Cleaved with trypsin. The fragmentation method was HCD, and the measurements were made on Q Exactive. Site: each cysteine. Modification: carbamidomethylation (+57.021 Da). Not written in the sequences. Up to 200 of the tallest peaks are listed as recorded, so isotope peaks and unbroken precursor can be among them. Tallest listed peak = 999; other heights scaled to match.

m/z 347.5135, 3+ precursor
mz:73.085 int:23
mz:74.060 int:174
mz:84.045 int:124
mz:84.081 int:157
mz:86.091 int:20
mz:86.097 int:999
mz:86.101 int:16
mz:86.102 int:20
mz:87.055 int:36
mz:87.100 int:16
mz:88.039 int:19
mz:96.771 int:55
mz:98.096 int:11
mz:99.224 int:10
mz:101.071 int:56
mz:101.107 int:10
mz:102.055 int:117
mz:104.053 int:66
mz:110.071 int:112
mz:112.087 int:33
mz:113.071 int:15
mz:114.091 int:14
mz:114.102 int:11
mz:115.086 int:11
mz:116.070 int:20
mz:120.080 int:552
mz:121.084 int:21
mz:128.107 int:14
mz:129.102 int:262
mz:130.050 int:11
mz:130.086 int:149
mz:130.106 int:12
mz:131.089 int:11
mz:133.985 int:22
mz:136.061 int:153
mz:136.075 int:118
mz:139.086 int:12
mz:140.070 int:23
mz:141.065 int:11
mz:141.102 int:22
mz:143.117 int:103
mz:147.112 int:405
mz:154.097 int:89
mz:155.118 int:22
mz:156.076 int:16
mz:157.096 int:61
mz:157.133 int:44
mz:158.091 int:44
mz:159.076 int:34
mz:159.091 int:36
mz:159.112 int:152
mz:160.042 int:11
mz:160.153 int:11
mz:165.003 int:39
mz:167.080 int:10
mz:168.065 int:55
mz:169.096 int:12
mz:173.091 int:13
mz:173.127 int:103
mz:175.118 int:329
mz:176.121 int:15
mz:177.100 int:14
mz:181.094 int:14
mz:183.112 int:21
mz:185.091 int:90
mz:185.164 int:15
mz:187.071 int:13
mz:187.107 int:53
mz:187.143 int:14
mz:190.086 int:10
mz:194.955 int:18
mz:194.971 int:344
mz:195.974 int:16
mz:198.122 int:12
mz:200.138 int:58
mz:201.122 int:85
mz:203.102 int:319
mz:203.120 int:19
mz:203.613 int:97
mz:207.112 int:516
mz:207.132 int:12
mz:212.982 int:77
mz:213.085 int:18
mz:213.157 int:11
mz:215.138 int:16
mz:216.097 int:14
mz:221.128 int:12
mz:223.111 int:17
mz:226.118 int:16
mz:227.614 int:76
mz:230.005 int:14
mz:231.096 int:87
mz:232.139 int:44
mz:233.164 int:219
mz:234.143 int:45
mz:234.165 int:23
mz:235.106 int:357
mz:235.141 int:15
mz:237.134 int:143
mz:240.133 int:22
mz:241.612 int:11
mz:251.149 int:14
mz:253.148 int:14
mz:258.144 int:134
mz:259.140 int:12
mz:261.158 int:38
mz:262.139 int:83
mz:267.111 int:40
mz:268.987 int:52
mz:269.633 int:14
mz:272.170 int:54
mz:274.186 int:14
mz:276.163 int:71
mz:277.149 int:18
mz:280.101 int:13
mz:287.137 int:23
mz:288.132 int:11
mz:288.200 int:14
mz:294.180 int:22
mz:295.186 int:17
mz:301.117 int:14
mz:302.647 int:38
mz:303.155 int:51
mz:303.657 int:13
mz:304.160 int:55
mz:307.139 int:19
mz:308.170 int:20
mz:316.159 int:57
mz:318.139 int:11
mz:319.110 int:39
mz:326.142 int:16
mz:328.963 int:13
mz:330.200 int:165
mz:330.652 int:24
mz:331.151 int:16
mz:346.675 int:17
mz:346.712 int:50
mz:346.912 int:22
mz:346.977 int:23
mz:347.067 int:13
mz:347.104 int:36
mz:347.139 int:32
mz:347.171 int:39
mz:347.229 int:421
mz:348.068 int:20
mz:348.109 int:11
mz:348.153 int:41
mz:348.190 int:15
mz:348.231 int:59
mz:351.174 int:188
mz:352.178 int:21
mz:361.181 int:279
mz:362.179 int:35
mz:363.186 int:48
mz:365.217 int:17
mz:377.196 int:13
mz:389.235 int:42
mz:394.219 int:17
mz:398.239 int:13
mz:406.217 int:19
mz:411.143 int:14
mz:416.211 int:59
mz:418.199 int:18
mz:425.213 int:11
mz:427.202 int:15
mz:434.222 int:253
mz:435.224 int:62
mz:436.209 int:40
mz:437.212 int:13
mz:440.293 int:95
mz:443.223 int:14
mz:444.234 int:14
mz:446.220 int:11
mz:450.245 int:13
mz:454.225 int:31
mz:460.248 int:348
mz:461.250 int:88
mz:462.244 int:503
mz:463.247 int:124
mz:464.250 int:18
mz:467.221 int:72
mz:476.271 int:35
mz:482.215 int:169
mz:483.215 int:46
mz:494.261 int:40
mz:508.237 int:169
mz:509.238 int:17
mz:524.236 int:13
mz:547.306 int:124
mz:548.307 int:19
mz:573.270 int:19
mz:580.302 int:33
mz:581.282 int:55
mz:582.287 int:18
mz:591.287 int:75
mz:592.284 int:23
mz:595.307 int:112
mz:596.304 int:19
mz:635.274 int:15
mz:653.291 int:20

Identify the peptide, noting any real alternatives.
1. VHNMVVGER	99%

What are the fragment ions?
imm. E-H2O (84.05), imm. N (87.06), imm. E (102.06), imm. M (104.05), imm. H (110.07), imm. R-NH3 (112.09), y1-NH3 (158.09), y1 (175.12), y1 isotope (176.12), y3(2+) (181.09), b2 (237.13), b4(2+) (241.61), y2-NH3 (287.14), y2 (304.16), b3 (351.17), b3 isotope (352.18), y3 (361.18), y4-NH3 (443.22), y4 (460.25), y4 isotope (461.25), b4 (482.22), b4 isotope (483.22), b5 (581.28), b5 isotope (582.29)

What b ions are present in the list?
b2, b3, b4 and b5.